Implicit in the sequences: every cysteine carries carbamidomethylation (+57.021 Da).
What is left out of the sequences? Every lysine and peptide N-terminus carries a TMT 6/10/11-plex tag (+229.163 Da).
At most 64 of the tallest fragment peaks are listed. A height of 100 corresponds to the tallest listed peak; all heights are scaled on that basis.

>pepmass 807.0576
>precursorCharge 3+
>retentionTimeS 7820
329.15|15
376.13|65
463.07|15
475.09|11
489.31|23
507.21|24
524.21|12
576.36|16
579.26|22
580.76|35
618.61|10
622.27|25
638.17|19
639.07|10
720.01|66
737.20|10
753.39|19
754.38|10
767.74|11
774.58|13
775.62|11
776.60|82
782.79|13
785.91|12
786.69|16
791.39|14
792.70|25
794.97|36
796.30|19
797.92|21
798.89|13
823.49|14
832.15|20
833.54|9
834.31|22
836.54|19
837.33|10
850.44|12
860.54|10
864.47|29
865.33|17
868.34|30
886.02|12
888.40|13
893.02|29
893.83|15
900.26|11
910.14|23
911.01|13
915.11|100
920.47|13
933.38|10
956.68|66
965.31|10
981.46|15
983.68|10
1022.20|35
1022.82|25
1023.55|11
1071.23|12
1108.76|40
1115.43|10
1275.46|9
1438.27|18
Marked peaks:
776.60,b(11) 2+
956.68,b(14) 2+
720.01,b(10) 2+
376.13,y(1)
580.76,b(8) 2+
1022.20,b(15) 2+
868.34,y(5)
622.27,y(3)
507.21,y(2)
579.26,b(3)
834.31,b(12) 2+
638.17,b(9) 2+
753.39,y(4)
981.46,y(6)
754.38,y(4) isotope
933.38,b(6)
1275.46,b(9)
Peptide: SFDPQENLDYLDMDMK
Est. probability: 99%
Modified residues: only the fixed ones | Calculated monoisotopic mass: 2418.1489 Da | Order taken from the database: S1-D3, P4-E6, N7-L8

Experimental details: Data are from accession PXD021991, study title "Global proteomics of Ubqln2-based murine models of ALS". The study's record names Homo sapiens and Mus musculus. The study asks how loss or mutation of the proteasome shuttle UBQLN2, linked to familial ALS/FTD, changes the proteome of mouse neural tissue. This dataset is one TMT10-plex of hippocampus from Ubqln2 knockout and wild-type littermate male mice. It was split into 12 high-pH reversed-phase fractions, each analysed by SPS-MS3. Sample details: material: hippocampus; tmt channels: Ubqln2 knockout and wild type littermates mixed; method: TMT10-plex SPS-MS3, Orbitrap Fusion; fraction: 1. Proteins were cut into peptides with trypsin. Fragmentation: CID. Low-resolution MS/MS; allow 0.5 m/z on fragment masses.